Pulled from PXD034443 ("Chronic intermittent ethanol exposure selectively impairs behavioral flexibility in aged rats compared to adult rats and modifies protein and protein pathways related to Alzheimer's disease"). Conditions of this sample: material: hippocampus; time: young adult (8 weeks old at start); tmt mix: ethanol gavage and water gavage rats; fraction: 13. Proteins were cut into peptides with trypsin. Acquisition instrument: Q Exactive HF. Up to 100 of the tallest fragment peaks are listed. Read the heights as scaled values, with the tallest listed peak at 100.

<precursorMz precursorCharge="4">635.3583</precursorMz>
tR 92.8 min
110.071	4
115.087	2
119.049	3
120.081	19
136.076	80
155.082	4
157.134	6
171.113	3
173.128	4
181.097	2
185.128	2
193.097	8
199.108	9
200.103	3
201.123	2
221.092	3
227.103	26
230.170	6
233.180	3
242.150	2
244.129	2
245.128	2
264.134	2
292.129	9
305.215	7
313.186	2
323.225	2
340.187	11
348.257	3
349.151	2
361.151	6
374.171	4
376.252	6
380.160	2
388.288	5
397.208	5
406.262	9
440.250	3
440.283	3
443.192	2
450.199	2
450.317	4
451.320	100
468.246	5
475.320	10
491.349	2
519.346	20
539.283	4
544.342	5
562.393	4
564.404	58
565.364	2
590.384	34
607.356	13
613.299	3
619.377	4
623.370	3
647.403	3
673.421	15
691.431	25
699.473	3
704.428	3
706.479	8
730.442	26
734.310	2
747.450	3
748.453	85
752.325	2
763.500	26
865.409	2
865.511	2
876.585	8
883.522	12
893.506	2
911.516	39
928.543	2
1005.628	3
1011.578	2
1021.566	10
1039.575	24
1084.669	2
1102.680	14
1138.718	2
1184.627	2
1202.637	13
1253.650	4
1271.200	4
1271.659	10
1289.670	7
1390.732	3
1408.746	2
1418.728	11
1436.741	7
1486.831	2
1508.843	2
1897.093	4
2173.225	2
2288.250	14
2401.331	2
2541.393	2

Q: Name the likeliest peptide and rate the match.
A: [+304.2071]-TLATGYQYSFPELGAALK[+304.2071], high, 99%

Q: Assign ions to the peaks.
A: 451.320 y1+, 564.404 y2+, 706.479 y4+, 763.500 y5+, 876.585 y6+, 1005.628 y7+, 1102.680 y8+, 406.262 b1+, 519.346 b2+, 590.384 b3+, 691.431 b4+, 748.453 b5+, 911.516 b6+, 1039.575 b7+, 1202.637 b8+, 1289.670 b9+, 1436.741 b10+, 1084.669 y8-H2O+, 673.421 b4-H2O+, 730.442 b5-H2O+, 893.506 b6-H2O+, 1021.566 b7-H2O+, 1184.627 b8-H2O+, 1271.659 b9-H2O+, 1418.728 b10-H2O+, 491.349 a2+, 562.393 a3+, 883.522 a6+, 1011.578 a7+, 1408.746 a10+, 157.134 internal LA-CO, 171.113 internal LG, 185.128 internal LA, 193.097 internal GY-CO, 199.108 internal PE-CO, 200.103 internal GAA, 221.092 internal GY, 227.103 internal PE, 242.150 internal LGA, 245.128 internal FP, 264.134 internal YQ-CO, 292.129 internal YQ, 313.186 internal LGAA, 340.187 internal PEL, 349.151 internal GYQ, 374.171 internal FPE, 397.208 internal PELG, 450.199 internal TGYQ, 468.246 internal PELGA, 539.283 internal PELGAA, 120.081 imm. F, 136.076 imm. Y, 305.215 tag ion

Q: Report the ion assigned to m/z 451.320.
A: That peak, m/z 451.320, is y1+: the last residue (K), charge 1+.

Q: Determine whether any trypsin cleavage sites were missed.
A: There are none.

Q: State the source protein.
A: Short chain dehydrogenase/reductase family 39U, member 1 (Sdr39u1, A0A8I6AMY4), residues 306 to 323; number of other genes with the same peptide: 1.

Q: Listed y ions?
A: y1, y2, y4, y5, y6, y7 and y8.